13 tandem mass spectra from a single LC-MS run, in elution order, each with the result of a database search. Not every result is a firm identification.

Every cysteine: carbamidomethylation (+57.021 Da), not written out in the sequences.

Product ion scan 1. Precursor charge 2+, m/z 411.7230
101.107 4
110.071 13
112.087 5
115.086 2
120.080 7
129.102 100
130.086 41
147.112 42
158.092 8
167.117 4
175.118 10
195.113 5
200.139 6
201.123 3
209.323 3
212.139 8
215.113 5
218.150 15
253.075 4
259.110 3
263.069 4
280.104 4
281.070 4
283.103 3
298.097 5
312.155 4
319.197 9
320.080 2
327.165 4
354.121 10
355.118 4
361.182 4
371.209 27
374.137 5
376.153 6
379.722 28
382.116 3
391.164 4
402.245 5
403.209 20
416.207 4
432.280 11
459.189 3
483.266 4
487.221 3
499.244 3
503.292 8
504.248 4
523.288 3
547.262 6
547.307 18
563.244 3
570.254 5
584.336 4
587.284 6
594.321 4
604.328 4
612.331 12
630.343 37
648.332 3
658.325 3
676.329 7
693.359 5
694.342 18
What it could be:
1. KM[+15.9949]DLTAK (0.99)
Precursor mass error: -0.3 ppm
Taxon: Homo sapiens
Residues whose order the peaks leave open: none
What each peak is: a(1) (101.107), y(1)-18 (129.102), y(1)-17 (130.086), y(1) (147.112), y(2)-18 (200.139), y(2)-17 (201.123), b(2)-64 (212.139), y(2) (218.150), b(2)-17 (259.110), y(3) (319.197), b(3)-64 (327.165), b(3)-17 (374.137), int. M[+15.9949]DL (376.153), parent-64^2 (379.722), b(3) (391.164), parent-17^2 (403.209), y(4) (432.280), b(4)-17 (487.221), b(4) (504.248), y(5) (547.307), b(5)-18 (587.284), b(6)-64 (612.331), y(6)-64 (630.343), a(6) (648.332), b(6)-18 (658.325), b(6) (676.329), y(6) (694.342)

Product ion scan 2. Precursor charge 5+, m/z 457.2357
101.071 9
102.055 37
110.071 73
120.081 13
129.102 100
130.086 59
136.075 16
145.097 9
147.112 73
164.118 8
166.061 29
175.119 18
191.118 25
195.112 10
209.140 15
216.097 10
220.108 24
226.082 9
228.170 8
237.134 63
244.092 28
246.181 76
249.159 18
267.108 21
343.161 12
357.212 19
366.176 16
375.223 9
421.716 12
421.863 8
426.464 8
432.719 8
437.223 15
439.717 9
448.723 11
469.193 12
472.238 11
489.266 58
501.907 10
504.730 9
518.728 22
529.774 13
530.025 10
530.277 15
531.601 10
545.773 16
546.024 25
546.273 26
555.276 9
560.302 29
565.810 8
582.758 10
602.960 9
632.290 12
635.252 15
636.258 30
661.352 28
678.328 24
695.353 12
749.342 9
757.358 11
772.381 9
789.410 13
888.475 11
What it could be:
1. VHEM[+15.9949]EKEHLNKVQTANEVK picked at isotope +3 (0.95)
Taxon: Homo sapiens
Residues whose order the peaks leave open: V1-H2, M4-H8
What each peak is: immonium Q (101.071), immonium E (102.055), immonium H (110.071), y(1)-18 (129.102), y(1)-17 (130.086), y(1) (147.112), a(2) (209.140), int. NE-28 (216.097), int. NE-18 (226.082), y(2)-18 (228.170), b(2) (237.134), int. NE (244.092), y(2) (246.181), int. HE (267.108), int. NEV (343.161), y(3)-18 (357.212), b(3) (366.176), y(3) (375.223), b(10)^3 (421.863), y(4)-17 (472.238), y(4) (489.266), b(8)^2 (518.728), y(5) (560.302), y(10)^2 (565.810), b(10)^2 (632.290), y(6) (661.352), y(7)-17 (772.381), y(7) (789.410), y(8) (888.475)

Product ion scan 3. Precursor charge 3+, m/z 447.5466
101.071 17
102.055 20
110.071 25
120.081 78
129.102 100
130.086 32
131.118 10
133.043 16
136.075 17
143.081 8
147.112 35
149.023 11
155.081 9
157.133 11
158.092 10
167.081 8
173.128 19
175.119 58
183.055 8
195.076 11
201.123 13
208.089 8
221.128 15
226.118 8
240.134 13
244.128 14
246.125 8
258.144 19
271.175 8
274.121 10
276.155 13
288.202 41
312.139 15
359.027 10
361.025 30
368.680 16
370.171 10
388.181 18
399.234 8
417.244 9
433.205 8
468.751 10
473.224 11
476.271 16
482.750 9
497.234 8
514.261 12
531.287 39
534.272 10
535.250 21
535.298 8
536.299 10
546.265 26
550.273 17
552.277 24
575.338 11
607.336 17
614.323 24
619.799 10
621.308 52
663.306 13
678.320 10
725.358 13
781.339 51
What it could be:
1. KDSGFQM[+15.9949]NQ[+0.9840]LR (0.95)
Precursor mass error: -0.8 ppm
Taxon: Homo sapiens
Residues whose order the peaks leave open: K1-D2, S3-G4
What each peak is: immonium Q (101.071), immonium F (120.081), y(1)-17 (158.092), y(1) (175.119), b(2)-18 (226.118), b(2) (244.128), y(2)-17 (271.175), y(2) (288.202), b(4)-18 (370.171), b(4) (388.181), y(3)-18 (399.234), y(3) (417.244), y(4)-17 (514.261), y(4) (531.287), b(5) (535.250), y(5)-64 (614.323), b(6) (663.306), y(5) (678.320)

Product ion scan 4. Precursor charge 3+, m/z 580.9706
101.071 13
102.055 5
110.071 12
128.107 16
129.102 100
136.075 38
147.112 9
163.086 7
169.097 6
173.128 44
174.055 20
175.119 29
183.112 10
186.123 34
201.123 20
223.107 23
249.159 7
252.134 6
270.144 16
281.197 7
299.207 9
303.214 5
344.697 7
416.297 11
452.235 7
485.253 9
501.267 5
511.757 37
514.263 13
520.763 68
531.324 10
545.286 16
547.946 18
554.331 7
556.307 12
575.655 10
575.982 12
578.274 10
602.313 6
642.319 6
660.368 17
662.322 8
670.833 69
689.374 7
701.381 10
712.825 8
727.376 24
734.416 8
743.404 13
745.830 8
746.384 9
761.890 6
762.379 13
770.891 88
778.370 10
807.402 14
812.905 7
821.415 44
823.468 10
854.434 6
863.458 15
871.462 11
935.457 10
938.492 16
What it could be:
1. VTSLGKDW[+15.9949]HRPCLR (0.65)
2. VTSLGKDWH[+15.9949]RPCLR (0.10)
These differ only in where the modification sits.
What each peak is under the best match: immonium H (110.071), a(2) (173.128), y(1) (175.119), b(2)-18 (183.112), int. GK (186.123), b(2) (201.123), b(3)-18 (270.144), int. LGK (299.207), b(8)^2 (452.235), y(11)^3 (485.253), b(9)-18^2 (511.757), y(12)^3 (514.263), b(9)^2 (520.763), y(4) (545.286), y(13)^3 (547.946), y(8)^2 (578.274), y(9)^2 (642.319), y(10)-17^2 (662.322), y(10)^2 (670.833), b(7) (701.381), y(11)^2 (727.376), y(12)-18^2 (761.890), y(12)-17^2 (762.379), y(12)^2 (770.891), y(13)-17^2 (812.905), y(13)^2 (821.415)

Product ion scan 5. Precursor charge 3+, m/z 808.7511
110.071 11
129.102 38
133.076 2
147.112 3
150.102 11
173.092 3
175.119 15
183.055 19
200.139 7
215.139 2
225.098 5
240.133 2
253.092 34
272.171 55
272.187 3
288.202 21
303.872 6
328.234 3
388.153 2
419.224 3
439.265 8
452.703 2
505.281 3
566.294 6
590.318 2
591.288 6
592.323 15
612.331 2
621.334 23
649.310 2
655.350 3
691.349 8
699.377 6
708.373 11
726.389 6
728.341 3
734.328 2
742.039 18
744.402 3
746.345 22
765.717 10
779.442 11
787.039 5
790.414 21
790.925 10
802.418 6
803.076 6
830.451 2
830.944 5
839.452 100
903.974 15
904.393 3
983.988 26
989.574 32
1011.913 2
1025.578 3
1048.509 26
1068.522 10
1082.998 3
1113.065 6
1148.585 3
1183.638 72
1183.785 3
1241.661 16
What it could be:
1. KAKECEPPSAGAAVTARPGQEIR picked at isotope +1 (0.90)
Taxon: Homo sapiens
Residues whose order the peaks leave open: P8-A13, V14-R17, P18-E21
What each peak is: y(1) (175.119), b(2) (200.139), y(2) (288.202), b(3) (328.234), b(4)-18 (439.265), y(9)-18^2 (505.281), b(13)^2 (649.310), y(6) (699.377), b(6)-18 (728.341), y(21)^3 (742.039), b(6) (746.345), y(22)^3 (765.717), y(16)^2 (790.925), parent-18^3 (802.418), y(17)-18^2 (830.451), y(17)-17^2 (830.944), y(17)^2 (839.452), y(18)^2 (903.974), y(19)^2 (983.988), y(20)^2 (1048.509), b(21)^2 (1068.522)

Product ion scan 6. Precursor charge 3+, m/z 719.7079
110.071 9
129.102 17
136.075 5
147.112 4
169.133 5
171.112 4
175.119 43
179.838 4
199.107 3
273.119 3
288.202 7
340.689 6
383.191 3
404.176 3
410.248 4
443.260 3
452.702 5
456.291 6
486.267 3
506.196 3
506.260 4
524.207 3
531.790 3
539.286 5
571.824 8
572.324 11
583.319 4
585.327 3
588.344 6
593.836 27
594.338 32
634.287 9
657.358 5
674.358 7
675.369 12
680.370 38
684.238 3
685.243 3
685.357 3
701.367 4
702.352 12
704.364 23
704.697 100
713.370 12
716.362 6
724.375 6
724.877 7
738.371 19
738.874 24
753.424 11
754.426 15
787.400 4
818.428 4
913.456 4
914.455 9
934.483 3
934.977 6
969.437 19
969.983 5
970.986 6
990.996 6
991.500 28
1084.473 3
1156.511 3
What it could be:
1. TPPRRPVPVADCEPPPVDR picked at isotope +2 (0.90)
Taxon: Homo sapiens
Residues whose order the peaks leave open: P3-A10, C12-E13, P16-D18
What each peak is: a(2) (171.112), y(1) (175.119), b(2) (199.107), y(2)-17 (273.119), y(6)^2 (340.689), int. PVAD (383.191), y(4) (486.267), int. PPPVD (506.260), y(5) (583.319), b(11)-17^2 (585.327), b(11)^2 (593.836), b(11)^2+i (594.338), y(6) (680.370), y(18)^3 (685.357), parent-17^3 (713.370), b(13)^2 (738.371), b(13)^2+i (738.874), y(8) (969.437), b(18)^2 (990.996), b(18)^2+i (991.500), y(9) (1084.473)

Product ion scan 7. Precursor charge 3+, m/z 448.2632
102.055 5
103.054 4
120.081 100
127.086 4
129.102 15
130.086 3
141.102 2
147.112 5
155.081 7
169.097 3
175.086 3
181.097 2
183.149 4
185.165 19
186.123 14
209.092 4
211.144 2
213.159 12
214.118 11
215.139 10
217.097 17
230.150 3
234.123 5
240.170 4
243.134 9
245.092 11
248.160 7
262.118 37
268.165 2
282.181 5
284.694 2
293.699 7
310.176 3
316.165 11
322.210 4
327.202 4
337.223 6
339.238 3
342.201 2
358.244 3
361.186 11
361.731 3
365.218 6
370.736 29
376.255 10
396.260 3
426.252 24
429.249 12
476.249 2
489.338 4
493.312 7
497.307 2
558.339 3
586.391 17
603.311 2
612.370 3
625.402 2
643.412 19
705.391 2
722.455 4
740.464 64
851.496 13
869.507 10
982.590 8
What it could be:
1. FNVIQ[+0.9840]PGPIKTK (0.99)
Precursor mass error: +1.6 ppm
Taxon: Homo sapiens
Residues whose order the peaks leave open: F1-N2
What each peak is: immonium F (120.081), int. PG-28 (127.086), y(1)-18 (129.102), y(1)-17 (130.086), y(1) (147.112), int. PG (155.081), int. PI-28 (183.149), int. VI-28 (185.165), int. NV-28 (186.123), int. PI (211.144), int. VI (213.159), int. NV (214.118), int. IQ[+0.9840]-28 (215.139), y(2)-18 (230.150), a(2) (234.123), int. IQ[+0.9840] (243.134), b(2)-17 (245.092), y(2) (248.160), b(2) (262.118), int. GPI (268.165), y(5)-18^2 (284.694), y(5)^2 (293.699), y(6)^2 (322.210), int. NVI (327.202), int. PIK (339.238), int. VIQ[+0.9840] (342.201), y(3)-18 (358.244), b(3) (361.186), y(7)-18^2 (361.731), int. PGPI (365.218), y(7)^2 (370.736), y(3) (376.255), int. GPIK (396.260), y(8)-18^2 (426.252), y(4) (489.338), int. PGPIK (493.312), y(5) (586.391), b(5) (603.311), y(6)-18 (625.402), y(6) (643.412), y(7)-18 (722.455), y(7) (740.464), y(8)-18 (851.496), y(8) (869.507), y(9) (982.590)

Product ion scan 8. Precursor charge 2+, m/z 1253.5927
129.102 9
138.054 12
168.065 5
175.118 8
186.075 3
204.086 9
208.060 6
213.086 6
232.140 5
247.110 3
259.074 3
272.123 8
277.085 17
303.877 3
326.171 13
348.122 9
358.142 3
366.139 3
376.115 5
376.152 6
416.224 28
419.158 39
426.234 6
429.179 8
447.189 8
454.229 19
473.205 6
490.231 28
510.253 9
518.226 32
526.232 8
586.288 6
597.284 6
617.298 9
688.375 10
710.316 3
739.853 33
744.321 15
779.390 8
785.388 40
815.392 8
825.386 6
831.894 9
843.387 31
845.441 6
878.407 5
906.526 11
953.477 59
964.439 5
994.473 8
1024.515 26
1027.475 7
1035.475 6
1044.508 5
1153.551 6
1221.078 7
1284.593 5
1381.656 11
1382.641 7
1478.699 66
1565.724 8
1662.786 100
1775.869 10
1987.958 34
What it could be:
1. AAEM[+15.9949]VPDLPSPPMEAPAPASNPSGR picked at isotope +1 (0.99)
Taxon: Homo sapiens
Residues whose order the peaks leave open: A1-E3, P6-D7, P16-A17, P18-A19, S20-N21, P22-S23
What each peak is: y(1) (175.118), int. PD (213.086), y(2) (232.140), int. M[+15.9949]V (247.110), int. EM[+15.9949]-18 (259.074), b(3) (272.123), int. EM[+15.9949] (277.085), int. PDL (326.171), int. AEM[+15.9949] (348.122), int. PME (358.142), int. EM[+15.9949]V (376.152), y(4) (416.224), b(4) (419.158), int. PMEA (429.179), int. AEM[+15.9949]V (447.189), b(5)-64 (454.229), int. EM[+15.9949]VP (473.205), a(5) (490.231), int. PDLPS (510.253), b(5) (518.226), int. PPMEA (526.232), y(6) (617.298), y(15)^2 (739.853), b(8)-64 (779.390), y(8) (785.388), a(8) (815.392), b(8)-18 (825.386), y(17)^2 (831.894), b(8) (843.387), y(10) (953.477), y(20)^2 (994.473), y(11) (1024.515), b(10) (1027.475), y(12) (1153.551), y(13) (1284.593), y(14) (1381.656), y(15) (1478.699), y(16) (1565.724), y(17) (1662.786), y(18) (1775.869), y(20) (1987.958)

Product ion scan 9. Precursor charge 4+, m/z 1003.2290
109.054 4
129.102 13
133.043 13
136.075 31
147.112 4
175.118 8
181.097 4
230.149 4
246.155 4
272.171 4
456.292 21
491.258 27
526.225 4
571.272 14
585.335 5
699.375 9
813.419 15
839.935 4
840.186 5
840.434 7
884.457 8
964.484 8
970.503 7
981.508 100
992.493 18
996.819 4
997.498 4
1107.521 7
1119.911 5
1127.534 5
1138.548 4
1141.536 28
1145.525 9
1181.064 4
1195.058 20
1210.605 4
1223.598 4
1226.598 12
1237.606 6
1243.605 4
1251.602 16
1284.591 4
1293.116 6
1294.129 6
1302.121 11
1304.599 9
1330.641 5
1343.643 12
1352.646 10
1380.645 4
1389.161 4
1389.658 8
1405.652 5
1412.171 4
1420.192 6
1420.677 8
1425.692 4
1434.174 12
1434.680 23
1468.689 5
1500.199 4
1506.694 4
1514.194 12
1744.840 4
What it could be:
1. ELGLREENEGVYNGSWGGRGEVITTYCPANNEPIAR picked at isotope +2 (0.99)
Taxon: Homo sapiens
Residues whose order the peaks leave open: E1-G10, N13-S15, W16-E21, P33-I34
What each peak is: immonium C(cam) (133.043), immonium Y (136.075), y(1) (175.118), y(2) (246.155), y(4) (456.292), y(9)^2 (491.258), int. PANNE (526.225), y(10)^2 (571.272), y(5) (585.335), y(6) (699.375), y(7) (813.419), y(8) (884.457), y(9)-17 (964.484), y(9) (981.508), b(10) (1127.534), y(10) (1141.536), b(21)^2 (1145.525), y(21)^2 (1181.064), b(22)^2 (1195.058), b(11) (1226.598), b(23)^2 (1251.602), b(24)-18^2 (1293.116), b(24)^2 (1302.121), y(11) (1304.599), b(25)-18^2 (1343.643), b(25)^2 (1352.646), b(12) (1389.658), y(12) (1405.652), b(26)^2 (1434.174), b(26)^2+i (1434.680), y(13) (1506.694), b(27)^2 (1514.194)

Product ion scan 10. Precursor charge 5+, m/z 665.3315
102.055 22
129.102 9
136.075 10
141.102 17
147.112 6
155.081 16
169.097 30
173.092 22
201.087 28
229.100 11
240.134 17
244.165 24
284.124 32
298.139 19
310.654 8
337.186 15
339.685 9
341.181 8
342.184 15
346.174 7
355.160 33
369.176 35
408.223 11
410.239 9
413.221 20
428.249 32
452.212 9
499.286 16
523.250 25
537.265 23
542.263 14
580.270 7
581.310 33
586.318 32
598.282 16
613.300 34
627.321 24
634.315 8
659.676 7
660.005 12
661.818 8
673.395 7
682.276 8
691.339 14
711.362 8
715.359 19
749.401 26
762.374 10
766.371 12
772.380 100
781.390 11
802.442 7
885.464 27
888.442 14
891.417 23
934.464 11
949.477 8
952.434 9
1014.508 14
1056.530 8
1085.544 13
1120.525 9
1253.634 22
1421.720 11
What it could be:
1. AEPMLAPAPAPAEATGAPGEAPAPAAELGESAPSPK picked at isotope +1 (0.99)
Taxon: Homo sapiens
Residues whose order the peaks leave open: A1-E2, M4-L5, P7-A8, P9-A10, P11-A17, P18-A21, P22-A23, P24-A25, P33-S34
What each peak is: immonium E (102.055), y(1)-18 (129.102), int. AP-28 (141.102), y(1) (147.112), int. PG (155.081), int. AP (169.097), a(2) (173.092), b(2) (201.087), int. PM (229.100), int. APA (240.134), y(2) (244.165), int. PGE (284.124), b(3) (298.139), int. APAP (337.186), int. PML (342.184), int. APGE (355.160), int. APAE (369.176), int. PAPAA (408.223), y(4)-18 (410.239), int. PMLA (413.221), y(4) (428.249), int. PGEAP (452.212), y(5) (499.286), int. PGEAPA (523.250), int. PAPAEA (537.265), b(5) (542.263), int. PMLAPA (581.310), y(6) (586.318), b(6) (613.300), y(13)^2 (627.321), y(15)^2 (711.362), y(7) (715.359), y(8) (772.380), b(8) (781.390), y(9) (885.464), y(19)^2 (888.442), b(10) (949.477), y(10) (1014.508), y(11) (1085.544), y(13) (1253.634), y(15) (1421.720)

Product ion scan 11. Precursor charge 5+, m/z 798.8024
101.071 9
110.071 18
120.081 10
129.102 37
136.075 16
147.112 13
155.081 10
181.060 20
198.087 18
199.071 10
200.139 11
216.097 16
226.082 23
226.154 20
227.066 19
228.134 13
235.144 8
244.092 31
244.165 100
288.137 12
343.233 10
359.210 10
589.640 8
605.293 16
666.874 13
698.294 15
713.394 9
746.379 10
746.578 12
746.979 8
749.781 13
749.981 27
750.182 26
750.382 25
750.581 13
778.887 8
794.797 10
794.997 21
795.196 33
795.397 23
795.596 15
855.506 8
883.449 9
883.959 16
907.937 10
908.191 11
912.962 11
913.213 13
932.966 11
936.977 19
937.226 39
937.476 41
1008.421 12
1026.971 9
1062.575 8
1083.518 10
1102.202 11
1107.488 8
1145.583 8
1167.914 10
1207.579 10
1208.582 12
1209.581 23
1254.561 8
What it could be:
1. QDPGTELLHCENEDLICFKDIKPAATHHYLVVPK picked at isotope +2 (0.55)
What each peak is: a(1) (101.071), immonium H (110.071), immonium F (120.081), y(1)-18 (129.102), immonium Y (136.075), y(1) (147.112), a(2) (216.097), b(2)-18 (226.082), y(2)-18 (226.154), b(2)-17 (227.066), b(2) (244.092), y(2) (244.165), y(3) (343.233), y(12)^2 (666.874), y(32)^5 (749.781), y(32)^5+i (749.981), y(32)^5+2i (750.182), y(32)^5+3i (750.382), parent-18^5 (794.797), parent-17^5 (794.997), parent-17^5+i (795.196), parent-17^5+2i (795.397), parent-17^5+3i (795.596), y(7) (855.506), y(18)^2 (1062.575)

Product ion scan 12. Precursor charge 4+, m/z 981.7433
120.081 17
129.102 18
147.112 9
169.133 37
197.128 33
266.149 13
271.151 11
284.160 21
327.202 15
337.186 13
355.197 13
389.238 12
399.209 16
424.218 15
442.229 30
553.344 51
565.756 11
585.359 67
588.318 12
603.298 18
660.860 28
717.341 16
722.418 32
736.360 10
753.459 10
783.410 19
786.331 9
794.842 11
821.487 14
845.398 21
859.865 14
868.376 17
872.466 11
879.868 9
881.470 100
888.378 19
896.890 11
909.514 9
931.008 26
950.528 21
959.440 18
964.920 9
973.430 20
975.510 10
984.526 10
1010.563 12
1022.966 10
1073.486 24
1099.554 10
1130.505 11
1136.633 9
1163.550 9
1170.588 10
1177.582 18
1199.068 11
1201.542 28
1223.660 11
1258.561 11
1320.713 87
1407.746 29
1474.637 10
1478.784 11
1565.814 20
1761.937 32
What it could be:
1. NRGAGFNQNNGAGSENFGLGVVPVSASPSSVEVHPVLEK picked at isotope +2 (0.99)
Taxon: Homo sapiens
Residues whose order the peaks leave open: N1-R2, G3-A4, G5-F6, S14-E15, L19-V21, P23-V24, S30-V31, P35-V36, L37-E38
What each peak is: immonium F (120.081), y(1)-18 (129.102), y(1) (147.112), int. VP-28 (169.133), int. VP (197.128), int. PVS-18 (266.149), b(2) (271.151), int. PVS (284.160), int. GLGV (327.202), int. PVSA (355.197), y(3) (389.238), b(4) (399.209), int. PVSAS (442.229), b(11)^2 (565.756), y(5) (585.359), b(6) (603.298), y(12)^2 (660.860), b(7) (717.341), y(6) (722.418), y(15)^2 (783.410), b(16)-17^2 (786.331), b(16)^2 (794.842), y(7) (821.487), b(8) (845.398), b(17)-17^2 (859.865), b(17)^2 (868.376), y(17)-18^2 (872.466), y(17)^2 (881.470), b(18)-17^2 (888.378), b(18)^2 (896.890), y(18)^2 (931.008), y(8) (950.528), b(9) (959.440), b(20)-17^2 (973.430), b(21)-17^2 (1022.966), b(10) (1073.486), b(11) (1130.505), y(10) (1136.633), b(12) (1201.542), y(11) (1223.660), b(13) (1258.561), y(12) (1320.713), y(13) (1407.746), b(15) (1474.637), y(14) (1478.784), y(15) (1565.814), y(17) (1761.937)

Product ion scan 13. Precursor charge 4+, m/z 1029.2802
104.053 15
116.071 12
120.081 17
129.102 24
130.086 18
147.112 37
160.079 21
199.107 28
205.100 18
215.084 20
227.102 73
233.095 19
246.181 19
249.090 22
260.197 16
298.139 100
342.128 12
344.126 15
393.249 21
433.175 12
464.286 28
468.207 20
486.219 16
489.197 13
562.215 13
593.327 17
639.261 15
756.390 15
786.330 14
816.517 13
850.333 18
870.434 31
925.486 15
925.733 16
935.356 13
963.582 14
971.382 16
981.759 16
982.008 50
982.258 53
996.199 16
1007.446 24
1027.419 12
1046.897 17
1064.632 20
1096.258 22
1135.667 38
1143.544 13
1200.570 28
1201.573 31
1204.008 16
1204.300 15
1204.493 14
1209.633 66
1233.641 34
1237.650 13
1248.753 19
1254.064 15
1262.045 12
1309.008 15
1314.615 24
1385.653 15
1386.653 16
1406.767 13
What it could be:
1. STPEAPEDFPQTPLKGPAVEALDSEQEIATFVKDTILK picked at isotope +2 (0.90)
Taxon: Homo sapiens
Residues whose order the peaks leave open: S1-T2, P3-A5, P6-F9, P10-T12, P13-K15, G16-E27, V32-I36
What each peak is: immonium F (120.081), y(1)-18 (129.102), y(1)-17 (130.086), y(1) (147.112), y(2) (260.197), int. PEA (298.139), int. PED (342.128), b(5)-18 (468.207), b(5) (486.219), int. PEDF (489.197), int. PEAPED (639.261), y(7) (816.517), y(8) (963.582), y(36)^4 (981.759), y(36)^4+i (982.008), y(36)^4+2i (982.258), y(29)^3 (1046.897), y(9) (1064.632), y(10) (1135.667), y(33)^3 (1209.633), y(23)^2 (1237.650), y(11) (1248.753), y(26)^2 (1406.767)

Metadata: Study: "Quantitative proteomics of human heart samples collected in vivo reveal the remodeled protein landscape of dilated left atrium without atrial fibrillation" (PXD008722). Sample species: Homo sapiens. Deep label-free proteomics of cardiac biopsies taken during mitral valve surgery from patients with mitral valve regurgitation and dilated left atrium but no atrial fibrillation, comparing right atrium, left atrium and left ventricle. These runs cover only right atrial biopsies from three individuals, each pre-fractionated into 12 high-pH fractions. The sample: material: right atrium biopsy; clinical group: mitral valve regurgitation; fraction: 12. Proteolysis was carried out with trypsin. Spectra were recorded on Q Exactive using HCD fragmentation.